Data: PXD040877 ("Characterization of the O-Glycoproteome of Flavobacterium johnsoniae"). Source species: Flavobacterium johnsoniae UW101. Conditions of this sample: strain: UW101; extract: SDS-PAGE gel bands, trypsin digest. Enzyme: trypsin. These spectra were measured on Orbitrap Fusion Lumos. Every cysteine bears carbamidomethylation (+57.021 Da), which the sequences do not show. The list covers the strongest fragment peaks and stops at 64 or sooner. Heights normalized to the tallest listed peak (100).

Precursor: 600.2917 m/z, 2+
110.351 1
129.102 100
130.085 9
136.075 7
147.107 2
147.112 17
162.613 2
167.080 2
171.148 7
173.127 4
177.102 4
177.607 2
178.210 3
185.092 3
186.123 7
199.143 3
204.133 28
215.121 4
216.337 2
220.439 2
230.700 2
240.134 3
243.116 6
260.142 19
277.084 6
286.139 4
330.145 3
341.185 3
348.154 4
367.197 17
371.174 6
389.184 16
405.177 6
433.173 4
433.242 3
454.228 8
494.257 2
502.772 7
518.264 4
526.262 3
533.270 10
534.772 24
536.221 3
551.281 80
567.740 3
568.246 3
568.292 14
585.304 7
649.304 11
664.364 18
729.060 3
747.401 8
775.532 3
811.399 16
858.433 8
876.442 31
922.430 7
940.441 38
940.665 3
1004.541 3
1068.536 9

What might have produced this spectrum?
- MKEM(+15.99)IPSYGK, 0.99

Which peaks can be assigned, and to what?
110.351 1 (n/a)
129.102 100 (y1-H2O)
130.085 9 (y1-NH3)
136.075 7 (imm Y)
147.107 2 (n/a)
147.112 17 (y1)
162.613 2 (n/a)
167.080 2 (int(PS-H2O))
171.148 7 (n/a)
173.127 4 (n/a)
177.102 4 (n/a)
177.607 2 (n/a)
178.210 3 (n/a)
185.092 3 (int(PS))
186.123 7 (y2-H2O)
199.143 3 (n/a)
204.133 28 (y2)
215.121 4 (n/a)
216.337 2 (n/a)
220.439 2 (n/a)
230.700 2 (n/a)
240.134 3 (n/a)
243.116 6 (b2-NH3)
260.142 19 (b2)
277.084 6 (int(EM(+15.99)))
286.139 4 (n/a)
330.145 3 (int(PSY-H2O))
341.185 3 (n/a)
348.154 4 (int(PSY))
367.197 17 (y3)
371.174 6 (b3-H2O)
389.184 16 (b3)
405.177 6 (int(KEM(+15.99)))
433.173 4 (n/a)
433.242 3 (n/a)
454.228 8 (y4)
494.257 2 (n/a)
502.772 7 (y9-CH4SO^2)
518.264 4 (int(KEM(+15.99)I))
526.262 3 (y9-NH3^2)
533.270 10 (y5-H2O)
534.772 24 (y9^2)
536.221 3 (b4)
551.281 80 (y5)
567.740 3 (n/a)
568.246 3 (n/a)
568.292 14 (p-CH4SO^2)
585.304 7 (b5-CH4SO)
649.304 11 (b5)
664.364 18 (y6)
729.060 3 (n/a)
747.401 8 (y7-CH4SO)
775.532 3 (n/a)
811.399 16 (y7)
858.433 8 (n/a)
876.442 31 (y8-CH4SO)
922.430 7 (y8-H2O)
940.441 38 (y8)
940.665 3 (n/a)
1004.541 3 (y9-CH4SO)
1068.536 9 (y9)

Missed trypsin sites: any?
1, located after K2.

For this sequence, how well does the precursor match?
Calculated m/z 600.2936 implies an error of -3.1 ppm.